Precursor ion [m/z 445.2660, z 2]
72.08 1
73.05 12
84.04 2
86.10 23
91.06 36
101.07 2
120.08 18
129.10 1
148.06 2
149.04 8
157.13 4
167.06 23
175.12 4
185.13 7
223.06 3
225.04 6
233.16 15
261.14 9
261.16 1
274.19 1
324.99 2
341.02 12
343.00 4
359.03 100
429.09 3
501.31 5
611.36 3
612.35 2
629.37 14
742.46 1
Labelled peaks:
- y1, 175.12
- y2, 274.19
- y4, 501.31
- y5, 629.37
- y6, 742.46
- b2, 261.16
- y5-NH3, 612.35
- a2, 233.16
- imm V, 72.08
- imm Q-NH3, 84.04
- imm L/I, 86.10
- imm Q, 101.07
- imm F, 120.08
Sequence: FIQNLVR 0.95
Formula: C41H68N12O10
Theoretical neutral mass: 888.5181 Da
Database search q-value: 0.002
Source protein: Serine/threonine-protein kinase Sgk3 (SGK3, Q96BR1)
Residues: 97-103
Species: Homo sapiens
Observed mass: 888.517 Da
Termini: one end was not made by the enzyme

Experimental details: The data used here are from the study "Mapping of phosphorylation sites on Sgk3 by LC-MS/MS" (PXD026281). Source species: Homo sapiens. Sample details: strain: HEK 293T cells (expression host); material: purified recombinant Sgk3 protein; extract: GluC digest. Proteolysis: Glu-C. Spectra from Q Exactive. The software merged each recognised isotope cluster into one peak at charge 1.